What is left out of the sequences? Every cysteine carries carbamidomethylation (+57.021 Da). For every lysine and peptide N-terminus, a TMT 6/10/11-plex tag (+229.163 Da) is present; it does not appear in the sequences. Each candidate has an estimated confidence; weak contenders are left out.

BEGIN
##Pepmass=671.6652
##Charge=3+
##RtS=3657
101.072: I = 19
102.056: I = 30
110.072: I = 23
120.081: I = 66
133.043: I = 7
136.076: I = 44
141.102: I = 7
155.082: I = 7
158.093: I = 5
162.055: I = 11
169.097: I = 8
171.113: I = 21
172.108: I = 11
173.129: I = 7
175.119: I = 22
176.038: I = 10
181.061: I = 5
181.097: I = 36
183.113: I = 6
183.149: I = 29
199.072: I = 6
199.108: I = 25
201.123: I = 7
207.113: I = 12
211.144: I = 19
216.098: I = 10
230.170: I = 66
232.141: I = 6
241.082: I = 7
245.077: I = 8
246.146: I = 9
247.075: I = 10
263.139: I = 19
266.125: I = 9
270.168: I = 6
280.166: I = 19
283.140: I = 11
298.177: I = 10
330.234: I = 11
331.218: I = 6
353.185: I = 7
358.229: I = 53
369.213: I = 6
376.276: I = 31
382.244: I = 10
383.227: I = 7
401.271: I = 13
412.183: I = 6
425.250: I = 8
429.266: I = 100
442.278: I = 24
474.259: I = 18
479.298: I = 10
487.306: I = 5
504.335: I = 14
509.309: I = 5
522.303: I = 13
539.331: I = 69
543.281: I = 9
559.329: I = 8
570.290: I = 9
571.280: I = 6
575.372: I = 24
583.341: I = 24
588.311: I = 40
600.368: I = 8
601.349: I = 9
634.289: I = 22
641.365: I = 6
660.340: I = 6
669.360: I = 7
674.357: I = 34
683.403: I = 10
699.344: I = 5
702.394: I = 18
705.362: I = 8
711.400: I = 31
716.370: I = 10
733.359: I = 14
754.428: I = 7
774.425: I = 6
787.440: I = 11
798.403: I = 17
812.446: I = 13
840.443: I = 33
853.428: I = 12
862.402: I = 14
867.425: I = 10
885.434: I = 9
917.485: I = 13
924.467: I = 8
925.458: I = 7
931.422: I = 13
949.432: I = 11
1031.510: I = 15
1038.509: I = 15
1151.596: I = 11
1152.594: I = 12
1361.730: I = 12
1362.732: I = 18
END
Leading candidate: PM(ox)CVESFSQYPPLGR 70%; alternatively P(ox)MCVESFSQYPPLGR 30%
The site of the modification is ambiguous.
From protein: Elongation factor 1-alpha 2 (Eef1a2, P62631); Taxon: Mus musculus; Observed mass: 2011.974 Da
Peaks accounted for (best match): 101.072 -> imm Q, 102.056 -> imm E, 120.081 -> imm F, 133.043 -> imm C(cam), 136.076 -> imm Y, 158.093 -> y_1-17, 175.119 -> y_1, 230.170 -> cleaved tag, 232.141 -> y_2, 270.168 -> y_5^2, 425.250 -> y_4-17, 442.278 -> y_4, 474.259 -> b_2, 522.303 -> y_5-17, 539.331 -> y_5, 570.290 -> b_3-64, 634.289 -> b_3, 669.360 -> b_4-64, 702.394 -> y_6, 705.362 -> a_4, 733.359 -> b_4, 798.403 -> b_5-64, 862.402 -> b_5, 885.434 -> b_6-64, 917.485 -> y_8, 931.422 -> b_6-18, 949.432 -> b_6, 1151.596 -> y_10, 1152.594 -> y_10 M+1

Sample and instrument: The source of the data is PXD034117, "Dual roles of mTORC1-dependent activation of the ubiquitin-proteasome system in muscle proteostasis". The sample was taken from Mus musculus. Conditions of this sample: material: skeletal muscle. Cleavage enzyme: trypsin. MS instrument: Q Exactive HF.